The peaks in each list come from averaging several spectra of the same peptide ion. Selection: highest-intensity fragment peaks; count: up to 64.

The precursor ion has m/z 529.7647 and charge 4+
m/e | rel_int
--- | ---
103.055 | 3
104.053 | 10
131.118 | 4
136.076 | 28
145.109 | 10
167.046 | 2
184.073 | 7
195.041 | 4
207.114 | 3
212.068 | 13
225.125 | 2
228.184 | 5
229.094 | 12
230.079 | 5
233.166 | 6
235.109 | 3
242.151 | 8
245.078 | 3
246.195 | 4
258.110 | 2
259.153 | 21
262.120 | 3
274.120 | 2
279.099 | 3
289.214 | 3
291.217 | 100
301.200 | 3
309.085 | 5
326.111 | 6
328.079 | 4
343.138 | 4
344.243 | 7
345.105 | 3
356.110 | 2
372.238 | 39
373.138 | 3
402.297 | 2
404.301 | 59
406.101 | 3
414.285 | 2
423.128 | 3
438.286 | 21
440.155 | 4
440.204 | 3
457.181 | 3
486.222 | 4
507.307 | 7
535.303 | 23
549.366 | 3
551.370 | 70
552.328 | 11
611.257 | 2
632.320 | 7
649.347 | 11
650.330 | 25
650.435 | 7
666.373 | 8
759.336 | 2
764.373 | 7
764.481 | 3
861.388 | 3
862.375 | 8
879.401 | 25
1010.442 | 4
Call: [iTRAQ4plex]-NIYDNDMNNNNVFLK[iTRAQ4plex]
Reliability: almost certain, 99%
PTMs: an iTRAQ 4-plex tag on the N-terminus and an iTRAQ 4-plex tag on K15; Molecular formula: C86[13C]6H142N24[15N]2O29S; Monoisotopic mass: 2115.0299 Da
Peak assignments:
104.053 → M immonium
136.076 → Y immonium
145.109 → cleaved tag
229.094 → internal NN
230.079 → internal DN
259.153 → b1
279.099 → internal YD
291.217 → y1
343.138 → internal NNN
344.243 → a2
345.105 → internal DND
372.238 → b2
404.301 → y2
457.181 → internal NNNN
507.307 → a3
535.303 → b3
551.370 → y3
632.320 → b4-H2O
650.330 → b4
650.435 → y4
764.373 → b5
764.481 → y5
861.388 → b6-H2O
862.375 → b6-NH3
879.401 → b6
1010.442 → b7

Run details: Sample from Plasmodium falciparum. Acquired with HCD fragmentation.